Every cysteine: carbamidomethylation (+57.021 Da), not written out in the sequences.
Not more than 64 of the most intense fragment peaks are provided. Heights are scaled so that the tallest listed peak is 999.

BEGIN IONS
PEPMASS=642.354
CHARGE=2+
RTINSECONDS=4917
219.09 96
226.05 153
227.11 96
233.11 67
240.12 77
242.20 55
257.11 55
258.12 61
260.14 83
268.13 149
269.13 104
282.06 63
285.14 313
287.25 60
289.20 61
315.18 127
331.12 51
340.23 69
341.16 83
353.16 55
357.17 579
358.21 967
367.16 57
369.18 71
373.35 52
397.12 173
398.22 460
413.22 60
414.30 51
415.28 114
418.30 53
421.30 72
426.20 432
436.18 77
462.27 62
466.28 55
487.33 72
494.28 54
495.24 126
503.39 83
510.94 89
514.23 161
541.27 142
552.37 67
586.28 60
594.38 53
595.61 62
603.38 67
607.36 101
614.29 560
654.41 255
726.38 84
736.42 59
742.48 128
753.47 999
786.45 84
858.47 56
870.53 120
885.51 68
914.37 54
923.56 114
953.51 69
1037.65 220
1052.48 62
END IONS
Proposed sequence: FVNGIVLDHGGR (secure, 99%)
Formula: C57H90N18O16
Bond coverage: 9 of 11
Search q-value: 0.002
Neutral mass: 1282.693 Da
Interpreted peaks:
219.09	a2
289.20	y3
418.30	b4
426.20	y4
462.27	y9^2+
503.39	a5
514.23	b5-17
541.27	y5
654.41	y6
726.38	b7-17
736.42	y7-17
753.47	y7
858.47	b8
923.56	y9
1037.65	y10
1052.48	b10

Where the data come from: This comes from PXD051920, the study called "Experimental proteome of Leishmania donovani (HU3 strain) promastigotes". This sample is of Leishmania donovani origin. Deep proteome profiling of Leishmania donovani HU3 promastigotes used for proteogenomic re-annotation of the genome, including new protein-coding genes, N-terminal extensions and post-translational modifications. A single cultured sample was digested by different procedures (S-Trap or in-gel, trypsin or chymotrypsin) and analysed by LC-MS/MS; there are no experimental groups. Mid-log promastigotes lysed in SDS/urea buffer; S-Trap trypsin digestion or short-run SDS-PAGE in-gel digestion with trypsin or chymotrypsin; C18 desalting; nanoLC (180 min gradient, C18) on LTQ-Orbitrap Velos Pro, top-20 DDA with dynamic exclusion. Sample conditions: strain: HU3; material: promastigote cells; time: mid-logarithmic growth phase; medium: RPMI with 10% fetal bovine serum and hemin. Digestion was done with trypsin. The instrument in this experiment was LTQ Orbitrap Velos. The fragment scans are low resolution (about ±0.5 m/z).